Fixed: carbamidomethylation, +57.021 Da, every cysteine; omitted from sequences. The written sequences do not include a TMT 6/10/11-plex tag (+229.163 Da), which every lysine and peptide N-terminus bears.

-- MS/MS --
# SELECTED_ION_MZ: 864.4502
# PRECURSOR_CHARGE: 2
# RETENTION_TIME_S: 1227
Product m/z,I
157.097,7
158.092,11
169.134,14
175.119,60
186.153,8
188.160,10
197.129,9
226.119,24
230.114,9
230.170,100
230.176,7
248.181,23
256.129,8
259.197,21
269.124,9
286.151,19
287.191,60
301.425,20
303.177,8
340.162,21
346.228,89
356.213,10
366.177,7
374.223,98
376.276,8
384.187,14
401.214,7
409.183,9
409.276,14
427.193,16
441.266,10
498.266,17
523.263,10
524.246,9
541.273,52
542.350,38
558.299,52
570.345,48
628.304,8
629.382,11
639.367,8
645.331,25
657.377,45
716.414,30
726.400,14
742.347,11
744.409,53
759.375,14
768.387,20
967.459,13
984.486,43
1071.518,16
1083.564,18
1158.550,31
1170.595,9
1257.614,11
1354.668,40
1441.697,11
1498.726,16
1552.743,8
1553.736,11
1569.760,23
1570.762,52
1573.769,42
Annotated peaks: y1-NH3+ = 158.092, PV-CO internal = 169.134, y1+ = 175.119, PV internal = 197.129, PQ internal = 226.119, TQ internal = 230.114, whole tag = 230.170, PGT internal = 256.129, a1+ = 259.197, y2-NH3+ = 286.151, b1+ = 287.191, y2+ = 303.177, PQN internal = 340.162, a2+ = 346.228, b2-H2O+ = 356.213, b2+ = 374.223, PGTQ internal = 384.187, SPQN internal = 427.193, PQNSP internal = 524.246, y5-NH3+ = 541.273, a4+ = 542.350, y5+ = 558.299, b4+ = 570.345, y6-NH3+ = 628.304, a5+ = 629.382, b5-H2O+ = 639.367, y6+ = 645.331, b5+ = 657.377, a6+ = 716.414, b6-H2O+ = 726.400, y7-NH3+ = 742.347, b6+ = 744.409, y7+ = 759.375, y9-NH3+ = 967.459, y9+ = 984.486, y10+ = 1071.518, b9+ = 1083.564, y11+ = 1158.550, b10+ = 1170.595, y12+ = 1257.614, y13+ = 1354.668, y14+ = 1441.697
Ranking:
#1 GSPVSSPQNSPGTQR [99%]
Modified residues: only the fixed ones | Chemical formula: C68[13C]4H119N22[15N]O26 | Error: +3.3 ppm | Share of listed intensity explained: 78% | Protein match: E3 ubiquitin-protein ligase HECW2 (Hecw2, Q6I6G8) | Location: 1172-1186 | Taxon: Mus musculus | Neutral mass: 1726.886 Da

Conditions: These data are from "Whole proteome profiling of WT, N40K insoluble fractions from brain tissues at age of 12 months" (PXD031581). The biological material was derived from Mus musculus. The peptides come from proteins digested with trypsin. Setup: Q Exactive HF, HCD.